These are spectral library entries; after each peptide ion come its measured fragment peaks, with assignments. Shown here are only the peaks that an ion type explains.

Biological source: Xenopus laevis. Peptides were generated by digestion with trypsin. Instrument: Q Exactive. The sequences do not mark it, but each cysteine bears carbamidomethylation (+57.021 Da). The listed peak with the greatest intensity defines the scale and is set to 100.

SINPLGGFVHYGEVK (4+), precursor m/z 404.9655
- 120.0809 (100) <immonium F>
- 129.1023 (43) <y1-H2O>
- 130.0863 (25) <y1-NH3>
- 136.0758 (28) <immonium Y>
- 147.1126 (26) <y1>
- 173.1280 (37) <a2>
- 201.1234 (26) <b2>
- 246.1803 (11) <y2>
- 262.1176 (13) <GGF internal>
- 315.1674 (22) <b3>
- 432.2440 (4) <y4>
- 595.3087 (5) <y5>
- 732.3632 (4) <y6>
Posterior probability: 0.99

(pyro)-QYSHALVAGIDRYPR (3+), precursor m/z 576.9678
- 136.0762 (100) <immonium Y>
- 157.1334 (9) <AL-CO internal>
- 175.1203 (60) <y1>
- 185.1299 (12) <AL internal>
- 197.1044 (19) <SH-CO internal>
- 225.0991 (11) <SH internal>
- 233.1296 (29) <YP-CO internal>
- 247.1085 (15) <a2>
- 261.1248 (9) <YP internal>
- 272.1727 (11) <y2>
- 296.1729 (18) <y4²⁺>
- 435.2367 (17) <y3>
- 471.2017 (54) <a4>
- 499.1961 (44) <b4>
- 570.2343 (40) <b5>
- 580.3356 (19) <y10²⁺>
- 591.3389 (17) <y4>
- 615.8560 (61) <y11²⁺>
- 683.3130 (14) <b6>
- 689.3386 (19) <y5-NH3>
- 930.4877 (17) <y8-NH3>
Posterior probability: 0.99